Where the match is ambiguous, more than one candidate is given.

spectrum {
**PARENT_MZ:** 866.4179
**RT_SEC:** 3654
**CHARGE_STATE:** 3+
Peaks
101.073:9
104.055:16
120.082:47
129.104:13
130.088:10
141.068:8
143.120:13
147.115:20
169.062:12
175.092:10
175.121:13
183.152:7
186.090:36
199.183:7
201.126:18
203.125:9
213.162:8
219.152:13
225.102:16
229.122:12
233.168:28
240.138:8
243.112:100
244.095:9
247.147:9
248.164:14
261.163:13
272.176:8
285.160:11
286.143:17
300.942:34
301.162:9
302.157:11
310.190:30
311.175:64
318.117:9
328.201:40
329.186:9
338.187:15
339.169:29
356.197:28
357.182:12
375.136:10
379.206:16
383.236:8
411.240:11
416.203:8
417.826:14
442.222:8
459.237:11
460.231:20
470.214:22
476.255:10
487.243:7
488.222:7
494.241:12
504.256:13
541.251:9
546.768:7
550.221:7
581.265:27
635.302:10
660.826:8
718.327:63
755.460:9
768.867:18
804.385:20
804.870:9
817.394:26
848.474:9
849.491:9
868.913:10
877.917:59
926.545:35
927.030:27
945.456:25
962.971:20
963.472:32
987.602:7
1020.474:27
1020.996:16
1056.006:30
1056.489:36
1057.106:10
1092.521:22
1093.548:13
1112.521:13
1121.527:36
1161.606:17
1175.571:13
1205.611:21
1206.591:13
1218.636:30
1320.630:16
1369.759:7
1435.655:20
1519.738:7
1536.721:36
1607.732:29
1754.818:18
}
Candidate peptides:
1) ANGLMADGIFATDDLFQVHSDMTK | high
Modified residues: none; Theoretical neutral mass: 2596.1938 Da; Explained intensity: 64%; Bond coverage: 20 of 23; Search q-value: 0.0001; Precursor neutral mass: 2596.232 Da; Order taken from the database: A1-N2, G8-I9, S20-D21
Ions assigned: Imm-Q 101.073, Imm-M 104.055, Imm-F 120.082, y_1-H2O 129.104, y_1-NH3 130.088, y_1 147.115, b_2-NH3 169.062, b_2 186.090, internal DL-CO 201.126, b_3-H2O 225.102, internal DL 229.122, internal IF-CO 233.168, b_3 243.112, internal ADG 244.095, y_2 248.164, internal IF 261.163, internal NGL 285.160, internal DGI 286.143, internal GLM 302.157, internal MAD 318.117, a_4 328.201, b_4-H2O 338.187, b_4-NH3 339.169, b_4 356.197, internal ADGI 357.182, internal MADG 375.136, y_3 379.206, internal NGLM 416.203, b_5-NH3 470.214, b_5 487.243, b_6-NH3 541.251, y_9^2+ 546.768, y_5 581.265, y_11^2+ 660.826, y_6 718.327, y_13^2+ 768.867, y_14^2+ 804.385, y_7 817.394, y_15-H2O^2+ 868.913, y_15^2+ 877.917, y_8 945.456, y_17^2+ 962.971, y_17^2+ 13C 963.472, y_18^2+ 1020.474, y_19^2+ 1056.006, y_9 1092.521, y_20-H2O^2+ 1112.521, y_20^2+ 1121.527, y_10 1205.611, y_22^2+ 1206.591, y_11 1320.630, y_12 1435.655, y_13 1536.721, y_15 1754.818

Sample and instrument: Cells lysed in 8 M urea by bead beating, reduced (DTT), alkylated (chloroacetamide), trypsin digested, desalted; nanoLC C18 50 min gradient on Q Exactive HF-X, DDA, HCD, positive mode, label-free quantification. Conditions of this sample: material: bacterial cells; medium: meat simulation medium; time: exponential growth phase. Proteins were proteolysed with trypsin. Peptides were fragmented with HCD and the spectra were recorded on Q Exactive HF-X.